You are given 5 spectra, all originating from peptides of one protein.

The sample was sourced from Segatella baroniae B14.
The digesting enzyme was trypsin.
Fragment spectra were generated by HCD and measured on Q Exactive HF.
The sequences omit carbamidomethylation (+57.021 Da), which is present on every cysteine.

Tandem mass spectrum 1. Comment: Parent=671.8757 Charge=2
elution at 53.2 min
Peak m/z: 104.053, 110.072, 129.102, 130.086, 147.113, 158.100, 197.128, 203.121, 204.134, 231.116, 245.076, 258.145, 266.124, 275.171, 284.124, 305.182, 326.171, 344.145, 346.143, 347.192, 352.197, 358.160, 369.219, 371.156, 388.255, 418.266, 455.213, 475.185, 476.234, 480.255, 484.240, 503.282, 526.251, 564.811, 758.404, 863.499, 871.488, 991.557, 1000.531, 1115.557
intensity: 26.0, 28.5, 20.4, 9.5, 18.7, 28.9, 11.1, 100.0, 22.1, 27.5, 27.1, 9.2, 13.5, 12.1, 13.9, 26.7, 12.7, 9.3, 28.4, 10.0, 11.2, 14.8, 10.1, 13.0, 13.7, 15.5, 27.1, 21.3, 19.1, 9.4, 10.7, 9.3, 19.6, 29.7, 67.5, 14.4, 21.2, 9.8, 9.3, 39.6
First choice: LTHQFQGILTGK
Certainty: 0.99
Assigned peaks:
ion	m/z
y1	147.113
y2	204.134
y3	305.182
y4	418.266
y8	863.499
y9	991.557
y10 2+	564.811
b3	352.197
b4	480.255
y1-H2O	129.102
y1-NH3	130.086
b2-H2O	197.128
imm H	110.072

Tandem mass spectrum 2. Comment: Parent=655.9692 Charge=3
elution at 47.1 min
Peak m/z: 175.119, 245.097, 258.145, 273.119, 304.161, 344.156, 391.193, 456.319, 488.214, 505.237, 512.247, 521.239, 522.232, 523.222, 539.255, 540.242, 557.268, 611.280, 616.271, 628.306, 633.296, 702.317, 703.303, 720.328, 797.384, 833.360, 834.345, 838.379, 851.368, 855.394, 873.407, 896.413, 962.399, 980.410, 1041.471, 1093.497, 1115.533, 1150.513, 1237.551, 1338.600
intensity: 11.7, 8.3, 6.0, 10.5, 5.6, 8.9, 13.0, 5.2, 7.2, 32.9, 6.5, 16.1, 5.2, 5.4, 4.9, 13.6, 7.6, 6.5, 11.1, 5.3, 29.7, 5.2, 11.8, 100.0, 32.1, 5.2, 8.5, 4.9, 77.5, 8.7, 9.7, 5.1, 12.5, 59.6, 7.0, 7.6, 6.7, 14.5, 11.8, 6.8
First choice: ASNAGGVATSGLEMSQNSER
Certainty: 0.99
Assigned peaks:
ion	m/z
y1	175.119
y2	304.161
y3	391.193
y4	505.237
y5	633.296
y6	720.328
y7	851.368
y8	980.410
y9	1093.497
y10	1150.513
y11	1237.551
y12	1338.600
b3	273.119
b4	344.156
b7	557.268
b8	628.306
b11	873.407
b13	1115.533
y4-NH3	488.214
y5-NH3	616.271
y6-H2O	702.317
y6-NH3	703.303
y7-H2O	833.360
y7-NH3	834.345
y8-H2O	962.399
b7-H2O	539.255
b7-NH3	540.242
b8-NH3	611.280
b11-H2O	855.394
int. SGL	258.145

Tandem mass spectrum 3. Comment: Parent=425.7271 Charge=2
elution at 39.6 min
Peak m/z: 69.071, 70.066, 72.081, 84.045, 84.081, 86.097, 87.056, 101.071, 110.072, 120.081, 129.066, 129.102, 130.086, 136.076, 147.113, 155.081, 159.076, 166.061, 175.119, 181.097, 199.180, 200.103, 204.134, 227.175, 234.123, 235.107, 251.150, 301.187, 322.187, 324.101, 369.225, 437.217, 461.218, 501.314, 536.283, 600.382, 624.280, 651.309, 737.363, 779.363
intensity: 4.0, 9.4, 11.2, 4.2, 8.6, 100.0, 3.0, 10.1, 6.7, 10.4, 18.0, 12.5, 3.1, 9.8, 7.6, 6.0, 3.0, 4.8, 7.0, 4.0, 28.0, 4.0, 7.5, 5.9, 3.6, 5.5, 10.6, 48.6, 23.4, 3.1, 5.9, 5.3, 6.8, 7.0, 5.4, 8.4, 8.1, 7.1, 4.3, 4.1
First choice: ILYCPGK
Certainty: 0.99
Assigned peaks:
ion	m/z
y1	147.113
y2	204.134
y3	301.187
y4	461.218
y5	624.280
y6	737.363
b2	227.175
y1-H2O	129.102
y1-NH3	130.086
a2	199.180
int. PG	155.081
int. YC	324.101
imm P	70.066
imm K-NH3	84.081
imm L/I	86.097
imm Y	136.076
Further peaks fit a co-eluting peptide: AGADVDFR (2+), giving b2 129.066, y1 175.119, b3 200.103, y2 322.187, y3 437.217, y4 536.283, y5 651.309, y7 779.363

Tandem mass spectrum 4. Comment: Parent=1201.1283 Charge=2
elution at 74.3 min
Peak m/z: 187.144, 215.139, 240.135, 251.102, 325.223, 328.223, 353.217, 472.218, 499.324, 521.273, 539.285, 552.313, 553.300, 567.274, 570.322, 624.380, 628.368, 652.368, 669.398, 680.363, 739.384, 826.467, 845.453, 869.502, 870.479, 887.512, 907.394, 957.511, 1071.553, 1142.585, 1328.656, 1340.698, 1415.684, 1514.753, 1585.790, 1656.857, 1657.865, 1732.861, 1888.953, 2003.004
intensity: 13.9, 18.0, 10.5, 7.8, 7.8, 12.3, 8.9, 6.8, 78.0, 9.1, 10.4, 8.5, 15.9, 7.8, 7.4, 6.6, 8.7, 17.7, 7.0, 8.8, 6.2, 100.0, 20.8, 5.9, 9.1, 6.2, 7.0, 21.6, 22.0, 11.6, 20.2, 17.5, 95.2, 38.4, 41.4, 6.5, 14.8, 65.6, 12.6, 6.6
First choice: TLIANGVFAVSEGANMPTEPAAIK
Certainty: 0.99
Assigned peaks:
ion	m/z
y5	499.324
y6	628.368
y8	826.467
y9	957.511
y10	1071.553
y11	1142.585
y13	1328.656
y14	1415.684
y15	1514.753
y16	1585.790
y17	1732.861
y19	1888.953
y20	2003.004
b2	215.139
b3	328.223
b6	570.322
b7	669.398
b6-H2O	552.313
b6-NH3	553.300
b7-NH3	652.368
b9-NH3	870.479
a2	187.144
int. PAA	240.135
int. PAAI	353.217
int. PTEPAA	567.274

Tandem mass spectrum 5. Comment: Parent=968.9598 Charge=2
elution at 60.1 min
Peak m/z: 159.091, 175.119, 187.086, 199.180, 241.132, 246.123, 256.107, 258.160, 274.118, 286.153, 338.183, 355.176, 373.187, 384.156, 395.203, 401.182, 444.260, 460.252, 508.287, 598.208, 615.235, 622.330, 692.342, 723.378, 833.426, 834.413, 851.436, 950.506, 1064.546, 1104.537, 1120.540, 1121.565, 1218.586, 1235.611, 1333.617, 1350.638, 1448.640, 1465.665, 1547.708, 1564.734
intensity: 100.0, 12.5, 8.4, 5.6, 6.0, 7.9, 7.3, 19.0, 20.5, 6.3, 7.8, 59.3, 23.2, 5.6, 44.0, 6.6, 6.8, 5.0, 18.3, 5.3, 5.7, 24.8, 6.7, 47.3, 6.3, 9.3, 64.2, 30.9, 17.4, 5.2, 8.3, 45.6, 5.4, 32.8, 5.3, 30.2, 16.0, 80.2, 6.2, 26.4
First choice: VSWVDDNGNVQTNLGYR
Certainty: 0.99
Assigned peaks:
ion	m/z
y1	175.119
y2	338.183
y3	395.203
y4	508.287
y5	622.330
y6	723.378
y7	851.436
y8	950.506
y9	1064.546
y10	1121.565
y11	1235.611
y12	1350.638
y13	1465.665
y14	1564.734
b3	373.187
y7-H2O	833.426
y7-NH3	834.413
y10-NH3	1104.537
y11-NH3	1218.586
y12-NH3	1333.617
y13-NH3	1448.640
y14-NH3	1547.708
b3-H2O	355.176
int. SW-CO	246.123
int. SW-H2O	256.107
int. WV-CO	258.160
int. SW	274.118
int. WV	286.153
int. WVD	401.182
imm W	159.091

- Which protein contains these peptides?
  Glutamate dehydrogenase (PBR_2093, D8DY57).

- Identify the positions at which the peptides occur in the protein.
  VSWVDDNGNVQTNLGYR (61-77), LTHQFQGILTGK (182-193), TLIANGVFAVSEGANMPTEPAAIK (330-353), ILYCPGK (360-366), ASNAGGVATSGLEMSQNSER (367-386).

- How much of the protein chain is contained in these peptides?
  A total of 80 of 444 residues (18%).